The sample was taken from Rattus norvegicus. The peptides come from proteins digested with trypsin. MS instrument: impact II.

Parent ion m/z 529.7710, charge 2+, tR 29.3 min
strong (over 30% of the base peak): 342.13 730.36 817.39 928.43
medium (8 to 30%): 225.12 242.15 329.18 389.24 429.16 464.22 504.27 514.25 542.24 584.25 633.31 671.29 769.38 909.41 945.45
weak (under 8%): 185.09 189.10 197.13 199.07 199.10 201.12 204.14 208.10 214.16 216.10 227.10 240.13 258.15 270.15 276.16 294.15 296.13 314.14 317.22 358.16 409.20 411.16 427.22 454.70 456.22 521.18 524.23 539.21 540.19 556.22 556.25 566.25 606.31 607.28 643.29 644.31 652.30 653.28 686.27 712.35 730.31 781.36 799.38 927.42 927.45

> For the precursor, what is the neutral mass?
1057.527 Da, the result of (m/z minus 1.00728) times 2.

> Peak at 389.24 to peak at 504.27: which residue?
Here the gap is 115.03, a match for aspartate (D) with its residue mass of 115.03.

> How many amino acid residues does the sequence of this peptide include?
9 residues in total.

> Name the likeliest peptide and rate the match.
IQSPEDLEK
Conf.: firm
Alternatives: none close

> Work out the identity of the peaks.
| m/z | ion |
|---|---|
| 276.16 | y2 |
| 389.24 | y3 |
| 504.27 | y4 |
| 633.31 | y5 |
| 730.36 | y6 |
| 817.39 | y7 |
| 409.20 | y7(2+) |
| 945.45 | y8 |
| 242.15 | b2 |
| 329.18 | b3 |
| 258.15 | y2-H2O |
| 712.35 | y6-H2O |
| 799.38 | y7-H2O |
| 927.45 | y8-H2O |
| 928.43 | y8-NH3 |
| 464.22 | y8-H2O(2+) |
| 225.12 | b2-NH3 |
| 652.30 | b6-H2O |
| 653.28 | b6-NH3 |
| 214.16 | a2 |
| 185.09 | int. SP |
| 216.10 | int. QS |
| 227.10 | int. PE |
| 296.13 | int. SPE-H2O |
| 314.14 | int. SPE |
| 342.13 | int. PED |
| 429.16 | int. SPED |
| 584.25 | int. PEDLE |

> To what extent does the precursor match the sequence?
The mass error is -1.6 ppm, as the calculated m/z is 529.7719.

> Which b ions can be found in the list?
b2 and b3.

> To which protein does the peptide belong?
Glutathione S-transferase alpha-1 (Gsta1, P00502), residues 35 to 43 (other genes whose proteins hold it: 2).

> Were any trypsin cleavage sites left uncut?
Missed sites: 0.